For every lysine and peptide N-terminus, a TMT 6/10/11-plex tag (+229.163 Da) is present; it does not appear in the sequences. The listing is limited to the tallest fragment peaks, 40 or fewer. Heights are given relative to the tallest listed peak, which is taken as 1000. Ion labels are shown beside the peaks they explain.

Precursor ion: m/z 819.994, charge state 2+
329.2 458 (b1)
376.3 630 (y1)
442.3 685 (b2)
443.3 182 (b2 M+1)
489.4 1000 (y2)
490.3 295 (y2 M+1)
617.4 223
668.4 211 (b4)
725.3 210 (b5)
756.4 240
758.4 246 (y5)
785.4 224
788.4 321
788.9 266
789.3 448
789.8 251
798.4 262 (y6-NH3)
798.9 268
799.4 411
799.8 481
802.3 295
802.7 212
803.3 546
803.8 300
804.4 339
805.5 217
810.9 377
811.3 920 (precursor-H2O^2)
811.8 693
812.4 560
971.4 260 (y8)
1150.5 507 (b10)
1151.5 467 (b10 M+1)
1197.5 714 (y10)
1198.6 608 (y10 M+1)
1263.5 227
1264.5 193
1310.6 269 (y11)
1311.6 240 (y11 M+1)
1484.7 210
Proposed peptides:
1. VLPEGVGPGDIK (99%)
PTMs: only the fixed ones | Elemental formula: C69[13C]8H129N15[15N]2O21 | Theoretical neutral mass: 1637.9758 Da | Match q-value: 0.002 | Protein: MHC class II regulatory factor RFX1 (RFX1, P22670) | Taxon: Homo sapiens

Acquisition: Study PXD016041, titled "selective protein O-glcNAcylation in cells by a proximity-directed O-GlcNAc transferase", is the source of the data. Sample species: Homo sapiens. Digestion enzyme: trypsin. MS/MS on LTQ Orbitrap, fragmentation by CID. MS2 resolution: low (0.5 m/z tolerance).